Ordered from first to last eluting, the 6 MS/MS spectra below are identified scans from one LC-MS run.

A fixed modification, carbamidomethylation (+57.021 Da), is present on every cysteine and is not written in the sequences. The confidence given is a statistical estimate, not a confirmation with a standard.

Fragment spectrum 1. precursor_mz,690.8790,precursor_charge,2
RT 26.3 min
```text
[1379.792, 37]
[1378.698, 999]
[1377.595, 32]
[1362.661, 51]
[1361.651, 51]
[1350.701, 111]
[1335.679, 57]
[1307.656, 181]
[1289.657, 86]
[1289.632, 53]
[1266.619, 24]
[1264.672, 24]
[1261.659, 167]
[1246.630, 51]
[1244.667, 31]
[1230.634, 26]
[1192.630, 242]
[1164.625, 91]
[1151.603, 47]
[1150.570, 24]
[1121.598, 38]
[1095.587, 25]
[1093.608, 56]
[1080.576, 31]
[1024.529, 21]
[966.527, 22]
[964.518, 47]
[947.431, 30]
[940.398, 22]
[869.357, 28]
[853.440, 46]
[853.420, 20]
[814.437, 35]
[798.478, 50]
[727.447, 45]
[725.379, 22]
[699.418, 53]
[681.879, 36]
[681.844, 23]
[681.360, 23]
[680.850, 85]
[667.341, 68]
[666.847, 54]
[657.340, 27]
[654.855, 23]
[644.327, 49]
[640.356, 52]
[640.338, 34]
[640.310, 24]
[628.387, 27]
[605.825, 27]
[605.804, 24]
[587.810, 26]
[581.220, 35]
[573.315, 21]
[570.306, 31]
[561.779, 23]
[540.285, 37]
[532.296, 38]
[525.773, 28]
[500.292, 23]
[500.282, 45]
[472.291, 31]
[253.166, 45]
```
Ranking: {"TKANIQGTLGYSK": 0.90}
Ion assignments:
```text
[1379.792, 37] = ?
[1378.698, 999] = ?
[1377.595, 32] = ?
[1362.661, 51] = ?
[1361.651, 51] = ?
[1350.701, 111] = ?
[1335.679, 57] = ?
[1307.656, 181] = ?
[1289.657, 86] = ?
[1289.632, 53] = ?
[1266.619, 24] = ?
[1264.672, 24] = ?
[1261.659, 167] = ?
[1246.630, 51] = ?
[1244.667, 31] = ?
[1230.634, 26] = ?
[1192.630, 242] = ?
[1164.625, 91] = ?
[1151.603, 47] = y11
[1150.570, 24] = ?
[1121.598, 38] = ?
[1095.587, 25] = ?
[1093.608, 56] = ?
[1080.576, 31] = y10
[1024.529, 21] = ?
[966.527, 22] = y9
[964.518, 47] = ?
[947.431, 30] = ?
[940.398, 22] = ?
[869.357, 28] = ?
[853.440, 46] = y8
[853.420, 20] = ?
[814.437, 35] = b8
[798.478, 50] = ?
[727.447, 45] = ?
[725.379, 22] = y7
[699.418, 53] = ?
[681.879, 36] = prec-H2O++
[681.844, 23] = ?
[681.360, 23] = ?
[680.850, 85] = ?
[667.341, 68] = ?
[666.847, 54] = ?
[657.340, 27] = ?
[654.855, 23] = ?
[644.327, 49] = ?
[640.356, 52] = y12++
[640.338, 34] = ?
[640.310, 24] = ?
[628.387, 27] = ?
[605.825, 27] = ?
[605.804, 24] = ?
[587.810, 26] = ?
[581.220, 35] = ?
[573.315, 21] = ?
[570.306, 31] = ?
[561.779, 23] = ?
[540.285, 37] = ?
[532.296, 38] = ?
[525.773, 28] = ?
[500.292, 23] = ?
[500.282, 45] = ?
[472.291, 31] = ?
[253.166, 45] = ?
```

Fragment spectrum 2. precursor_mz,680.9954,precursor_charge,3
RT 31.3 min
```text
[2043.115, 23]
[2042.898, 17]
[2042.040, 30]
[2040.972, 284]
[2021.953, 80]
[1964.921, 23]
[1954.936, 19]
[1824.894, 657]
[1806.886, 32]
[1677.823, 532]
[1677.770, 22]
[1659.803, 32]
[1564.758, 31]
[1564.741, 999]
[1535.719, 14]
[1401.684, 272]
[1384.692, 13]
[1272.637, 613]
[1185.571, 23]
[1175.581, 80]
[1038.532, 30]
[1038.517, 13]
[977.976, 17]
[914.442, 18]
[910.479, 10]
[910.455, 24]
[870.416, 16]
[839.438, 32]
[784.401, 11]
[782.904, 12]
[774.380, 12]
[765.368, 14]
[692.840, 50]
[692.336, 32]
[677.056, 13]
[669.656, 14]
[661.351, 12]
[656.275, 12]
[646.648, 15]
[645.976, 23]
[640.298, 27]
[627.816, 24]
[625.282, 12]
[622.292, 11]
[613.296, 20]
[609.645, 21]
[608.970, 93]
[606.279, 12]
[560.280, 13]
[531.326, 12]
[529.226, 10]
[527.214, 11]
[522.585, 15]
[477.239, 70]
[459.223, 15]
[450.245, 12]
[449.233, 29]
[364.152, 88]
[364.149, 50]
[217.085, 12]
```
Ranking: {"SEFIYEPHQYSEKIDR": 0.99}
Ion assignments:
```text
[2043.115, 23] = ?
[2042.898, 17] = ?
[2042.040, 30] = ?
[2040.972, 284] = prec
[2021.953, 80] = ?
[1964.921, 23] = ?
[1954.936, 19] = ?
[1824.894, 657] = y14
[1806.886, 32] = y14-H2O
[1677.823, 532] = y13
[1677.770, 22] = ?
[1659.803, 32] = y13-H2O
[1564.758, 31] = ?
[1564.741, 999] = y12
[1535.719, 14] = ?
[1401.684, 272] = y11
[1384.692, 13] = ?
[1272.637, 613] = y10
[1185.571, 23] = ?
[1175.581, 80] = y9
[1038.532, 30] = ?
[1038.517, 13] = y8
[977.976, 17] = ?
[914.442, 18] = ?
[910.479, 10] = ?
[910.455, 24] = y7
[870.416, 16] = ?
[839.438, 32] = ?
[784.401, 11] = ?
[782.904, 12] = ?
[774.380, 12] = ?
[765.368, 14] = ?
[692.840, 50] = y11-H2O++ isotope
[692.336, 32] = y11-H2O++
[677.056, 13] = ?
[669.656, 14] = ?
[661.351, 12] = ?
[656.275, 12] = ?
[646.648, 15] = ?
[645.976, 23] = ?
[640.298, 27] = b5
[627.816, 24] = y10-H2O++
[625.282, 12] = ?
[622.292, 11] = b5-H2O
[613.296, 20] = ?
[609.645, 21] = ?
[608.970, 93] = y14+++
[606.279, 12] = ?
[560.280, 13] = ?
[531.326, 12] = y4
[529.226, 10] = ?
[527.214, 11] = ?
[522.585, 15] = ?
[477.239, 70] = b4
[459.223, 15] = b4-H2O
[450.245, 12] = ?
[449.233, 29] = ?
[364.152, 88] = ?
[364.149, 50] = b3
[217.085, 12] = b2
```

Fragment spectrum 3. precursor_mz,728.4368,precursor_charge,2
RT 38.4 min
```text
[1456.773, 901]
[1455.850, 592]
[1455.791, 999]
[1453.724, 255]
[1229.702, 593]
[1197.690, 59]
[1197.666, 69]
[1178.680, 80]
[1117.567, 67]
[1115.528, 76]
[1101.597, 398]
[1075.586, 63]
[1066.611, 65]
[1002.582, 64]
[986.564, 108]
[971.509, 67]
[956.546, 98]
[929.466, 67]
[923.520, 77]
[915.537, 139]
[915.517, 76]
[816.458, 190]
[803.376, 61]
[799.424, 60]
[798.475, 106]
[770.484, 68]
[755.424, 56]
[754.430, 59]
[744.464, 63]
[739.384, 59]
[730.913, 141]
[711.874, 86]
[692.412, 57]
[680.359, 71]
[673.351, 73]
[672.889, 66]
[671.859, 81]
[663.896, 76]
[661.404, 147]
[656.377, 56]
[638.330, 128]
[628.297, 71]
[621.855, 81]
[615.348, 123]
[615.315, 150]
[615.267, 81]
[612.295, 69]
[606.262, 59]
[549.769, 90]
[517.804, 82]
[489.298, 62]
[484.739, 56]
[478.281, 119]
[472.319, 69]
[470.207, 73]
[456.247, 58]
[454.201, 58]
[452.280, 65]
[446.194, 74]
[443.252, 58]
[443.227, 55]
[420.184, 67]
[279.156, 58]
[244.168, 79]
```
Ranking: {"LIKDAVQSPLMLK": 0.90}
Ion assignments:
```text
[1456.773, 901] = ?
[1455.850, 592] = prec
[1455.791, 999] = ?
[1453.724, 255] = ?
[1229.702, 593] = y11
[1197.690, 59] = ?
[1197.666, 69] = ?
[1178.680, 80] = b11-H2O
[1117.567, 67] = ?
[1115.528, 76] = ?
[1101.597, 398] = y10
[1075.586, 63] = ?
[1066.611, 65] = ?
[1002.582, 64] = ?
[986.564, 108] = y9
[971.509, 67] = ?
[956.546, 98] = ?
[929.466, 67] = ?
[923.520, 77] = ?
[915.537, 139] = y8
[915.517, 76] = ?
[816.458, 190] = y7
[803.376, 61] = ?
[799.424, 60] = y7-NH3
[798.475, 106] = ?
[770.484, 68] = ?
[755.424, 56] = ?
[754.430, 59] = ?
[744.464, 63] = ?
[739.384, 59] = ?
[730.913, 141] = ?
[711.874, 86] = ?
[692.412, 57] = ?
[680.359, 71] = ?
[673.351, 73] = ?
[672.889, 66] = ?
[671.859, 81] = ?
[663.896, 76] = ?
[661.404, 147] = ?
[656.377, 56] = ?
[638.330, 128] = ?
[628.297, 71] = ?
[621.855, 81] = ?
[615.348, 123] = y11++
[615.315, 150] = ?
[615.267, 81] = ?
[612.295, 69] = ?
[606.262, 59] = ?
[549.769, 90] = ?
[517.804, 82] = ?
[489.298, 62] = ?
[484.739, 56] = ?
[478.281, 119] = ?
[472.319, 69] = ?
[470.207, 73] = ?
[456.247, 58] = ?
[454.201, 58] = ?
[452.280, 65] = b4-H2O
[446.194, 74] = ?
[443.252, 58] = ?
[443.227, 55] = ?
[420.184, 67] = ?
[279.156, 58] = ?
[244.168, 79] = ?
```

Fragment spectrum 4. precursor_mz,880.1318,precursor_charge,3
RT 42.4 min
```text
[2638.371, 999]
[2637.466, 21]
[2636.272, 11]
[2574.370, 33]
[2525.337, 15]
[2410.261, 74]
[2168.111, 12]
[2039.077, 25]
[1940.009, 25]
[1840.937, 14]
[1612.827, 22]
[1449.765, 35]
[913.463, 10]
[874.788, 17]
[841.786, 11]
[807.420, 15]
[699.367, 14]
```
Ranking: {"DIKNEVVDIYPTQVKDVM(+15.99)TISSK": 0.90}
Ion assignments:
```text
[2638.371, 999] = prec
[2637.466, 21] = ?
[2636.272, 11] = ?
[2574.370, 33] = ?
[2525.337, 15] = ?
[2410.261, 74] = y21
[2168.111, 12] = y19
[2039.077, 25] = y18
[1940.009, 25] = y17
[1840.937, 14] = y16
[1612.827, 22] = y14
[1449.765, 35] = y13
[913.463, 10] = b8
[874.788, 17] = ?
[841.786, 11] = y22+++
[807.420, 15] = ?
[699.367, 14] = b6
```

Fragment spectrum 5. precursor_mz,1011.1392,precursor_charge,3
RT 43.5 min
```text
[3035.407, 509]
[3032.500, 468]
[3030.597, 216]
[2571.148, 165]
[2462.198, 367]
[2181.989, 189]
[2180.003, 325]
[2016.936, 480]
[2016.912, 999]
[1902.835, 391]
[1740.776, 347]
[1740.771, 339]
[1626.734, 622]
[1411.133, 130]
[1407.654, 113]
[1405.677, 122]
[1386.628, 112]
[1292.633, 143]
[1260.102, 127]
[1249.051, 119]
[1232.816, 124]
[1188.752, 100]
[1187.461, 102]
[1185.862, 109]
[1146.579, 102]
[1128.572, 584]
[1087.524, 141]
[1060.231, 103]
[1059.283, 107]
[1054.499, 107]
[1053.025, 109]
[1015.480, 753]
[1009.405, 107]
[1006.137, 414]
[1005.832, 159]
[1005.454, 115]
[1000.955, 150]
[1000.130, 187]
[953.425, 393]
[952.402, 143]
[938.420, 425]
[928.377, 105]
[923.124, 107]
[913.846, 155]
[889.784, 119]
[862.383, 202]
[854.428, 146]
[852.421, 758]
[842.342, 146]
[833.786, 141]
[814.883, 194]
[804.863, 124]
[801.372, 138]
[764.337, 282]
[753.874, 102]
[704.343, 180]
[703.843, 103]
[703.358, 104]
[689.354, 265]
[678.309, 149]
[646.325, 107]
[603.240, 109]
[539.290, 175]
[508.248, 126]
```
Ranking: {"YADYGGDVSKGEIDGVNYLYYNNSINK": 0.90}
Ion assignments:
```text
[3035.407, 509] = ?
[3032.500, 468] = ?
[3030.597, 216] = ?
[2571.148, 165] = b23
[2462.198, 367] = y22
[2181.989, 189] = ?
[2180.003, 325] = b20
[2016.936, 480] = ?
[2016.912, 999] = b19
[1902.835, 391] = ?
[1740.776, 347] = ?
[1740.771, 339] = b17
[1626.734, 622] = b16
[1411.133, 130] = ?
[1407.654, 113] = ?
[1405.677, 122] = y11
[1386.628, 112] = ?
[1292.633, 143] = ?
[1260.102, 127] = y23++
[1249.051, 119] = ?
[1232.816, 124] = ?
[1188.752, 100] = ?
[1187.461, 102] = ?
[1185.862, 109] = ?
[1146.579, 102] = ?
[1128.572, 584] = y9
[1087.524, 141] = y19-NH3++
[1060.231, 103] = ?
[1059.283, 107] = ?
[1054.499, 107] = ?
[1053.025, 109] = ?
[1015.480, 753] = y8
[1009.405, 107] = ?
[1006.137, 414] = ?
[1005.832, 159] = ?
[1005.454, 115] = prec-NH3+++
[1000.955, 150] = ?
[1000.130, 187] = ?
[953.425, 393] = ?
[952.402, 143] = b18++
[938.420, 425] = ?
[928.377, 105] = b9
[923.124, 107] = ?
[913.846, 155] = ?
[889.784, 119] = ?
[862.383, 202] = b17-NH3++
[854.428, 146] = ?
[852.421, 758] = y7
[842.342, 146] = ?
[833.786, 141] = ?
[814.883, 194] = ?
[804.863, 124] = b16-H2O++
[801.372, 138] = ?
[764.337, 282] = b15++
[753.874, 102] = ?
[704.343, 180] = ?
[703.843, 103] = ?
[703.358, 104] = ?
[689.354, 265] = y6
[678.309, 149] = b13++
[646.325, 107] = y10++
[603.240, 109] = ?
[539.290, 175] = ?
[508.248, 126] = y8++
```

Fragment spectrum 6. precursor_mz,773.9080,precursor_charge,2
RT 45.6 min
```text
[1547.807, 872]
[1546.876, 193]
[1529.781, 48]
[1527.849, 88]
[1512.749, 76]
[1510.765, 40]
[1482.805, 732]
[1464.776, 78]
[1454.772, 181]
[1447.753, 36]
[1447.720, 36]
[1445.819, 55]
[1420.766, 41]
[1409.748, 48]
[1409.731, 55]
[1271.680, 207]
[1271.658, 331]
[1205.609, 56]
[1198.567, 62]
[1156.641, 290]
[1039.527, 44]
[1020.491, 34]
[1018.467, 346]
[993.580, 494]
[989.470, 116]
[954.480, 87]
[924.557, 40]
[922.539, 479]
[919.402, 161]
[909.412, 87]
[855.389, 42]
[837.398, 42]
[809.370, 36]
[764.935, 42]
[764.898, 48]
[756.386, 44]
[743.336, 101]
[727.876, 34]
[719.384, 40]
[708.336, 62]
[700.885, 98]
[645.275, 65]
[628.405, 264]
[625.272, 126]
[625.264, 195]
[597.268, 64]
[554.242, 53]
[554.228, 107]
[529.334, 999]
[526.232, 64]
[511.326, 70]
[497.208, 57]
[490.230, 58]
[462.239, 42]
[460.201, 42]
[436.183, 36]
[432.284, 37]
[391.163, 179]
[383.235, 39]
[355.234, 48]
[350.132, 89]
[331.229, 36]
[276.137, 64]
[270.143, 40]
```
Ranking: {"M(+15.99)KDYAFFVPTALK": 0.99}
Ion assignments:
```text
[1547.807, 872] = ?
[1546.876, 193] = ?
[1529.781, 48] = ?
[1527.849, 88] = ?
[1512.749, 76] = ?
[1510.765, 40] = ?
[1482.805, 732] = ?
[1464.776, 78] = ?
[1454.772, 181] = ?
[1447.753, 36] = ?
[1447.720, 36] = ?
[1445.819, 55] = ?
[1420.766, 41] = ?
[1409.748, 48] = ?
[1409.731, 55] = ?
[1271.680, 207] = ?
[1271.658, 331] = y11
[1205.609, 56] = ?
[1198.567, 62] = b10-H2O
[1156.641, 290] = y10
[1039.527, 44] = ?
[1020.491, 34] = ?
[1018.467, 346] = b8
[993.580, 494] = y9
[989.470, 116] = ?
[954.480, 87] = ?
[924.557, 40] = ?
[922.539, 479] = y8
[919.402, 161] = b7
[909.412, 87] = ?
[855.389, 42] = ?
[837.398, 42] = ?
[809.370, 36] = ?
[764.935, 42] = ?
[764.898, 48] = prec-H2O++
[756.386, 44] = ?
[743.336, 101] = ?
[727.876, 34] = ?
[719.384, 40] = ?
[708.336, 62] = b6-CH4SO
[700.885, 98] = ?
[645.275, 65] = ?
[628.405, 264] = y6
[625.272, 126] = ?
[625.264, 195] = b5
[597.268, 64] = a5
[554.242, 53] = ?
[554.228, 107] = b4
[529.334, 999] = y5
[526.232, 64] = a4
[511.326, 70] = y5-H2O
[497.208, 57] = ?
[490.230, 58] = b4-CH4SO
[462.239, 42] = ?
[460.201, 42] = b7++
[436.183, 36] = ?
[432.284, 37] = y4
[391.163, 179] = b3
[383.235, 39] = ?
[355.234, 48] = ?
[350.132, 89] = int. DYA
[331.229, 36] = y3
[276.137, 64] = b2
[270.143, 40] = int. PTA
```

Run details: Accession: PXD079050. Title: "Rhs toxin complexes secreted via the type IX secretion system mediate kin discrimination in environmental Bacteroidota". Organism: Chryseobacterium nematophagum. Experimental condition: material: culture supernatant (secreted proteins); genotype: wild type; time: overnight culture; extract: TCA precipitation. enzyme=trypsin. Analysis was carried out on timsTOF HT.